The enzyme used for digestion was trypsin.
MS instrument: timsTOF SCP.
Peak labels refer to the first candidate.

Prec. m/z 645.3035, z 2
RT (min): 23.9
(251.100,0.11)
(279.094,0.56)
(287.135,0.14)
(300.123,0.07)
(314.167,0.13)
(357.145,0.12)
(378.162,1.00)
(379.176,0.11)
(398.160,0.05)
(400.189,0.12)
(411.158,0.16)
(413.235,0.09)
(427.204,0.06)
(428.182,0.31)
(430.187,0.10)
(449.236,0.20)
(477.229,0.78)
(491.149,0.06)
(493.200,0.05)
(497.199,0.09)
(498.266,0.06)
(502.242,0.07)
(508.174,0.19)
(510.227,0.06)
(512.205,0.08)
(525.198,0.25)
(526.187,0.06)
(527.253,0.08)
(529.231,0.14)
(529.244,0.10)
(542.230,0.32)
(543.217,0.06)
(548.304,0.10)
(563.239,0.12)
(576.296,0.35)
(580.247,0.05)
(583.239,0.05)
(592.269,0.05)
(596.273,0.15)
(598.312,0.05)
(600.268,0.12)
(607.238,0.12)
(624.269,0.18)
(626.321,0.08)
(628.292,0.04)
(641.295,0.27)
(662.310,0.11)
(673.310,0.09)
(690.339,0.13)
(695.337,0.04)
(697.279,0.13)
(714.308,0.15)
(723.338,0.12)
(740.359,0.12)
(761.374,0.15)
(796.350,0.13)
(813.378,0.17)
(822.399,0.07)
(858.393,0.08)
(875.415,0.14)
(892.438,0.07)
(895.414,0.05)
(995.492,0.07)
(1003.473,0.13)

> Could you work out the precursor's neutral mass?
With 1.00728 as the proton mass, (m/z − 1.00728) × 2 = 1288.592 Da.

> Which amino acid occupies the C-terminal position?
Glycine (G).

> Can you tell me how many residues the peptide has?
The peptide has 12 residues.

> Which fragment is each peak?
y3 at 287.135, y5 at 529.231, y6 at 600.268, y7 at 714.308, y8 at 813.378, b2 at 279.094, b3 at 378.162, b4 at 477.229, b5 at 576.296, b6 at 690.339, b7 at 761.374, b8 at 875.415, b9 at 1003.473, y4-NH3 at 398.160, y5-NH3 at 512.205, y6-NH3 at 583.239, y7-NH3 at 697.279, y8-NH3 at 796.350, y9-NH3 at 895.414, b6-NH3 at 673.310, b8-NH3 at 858.393, a2 at 251.100, a4 at 449.236, a5 at 548.304, int(DVV) at 314.167, int(NQN) at 357.145, int(DVVV) at 413.235, int(NANQ) at 428.182

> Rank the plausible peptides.
YDVVVNANQNPG
Conf.: 0.99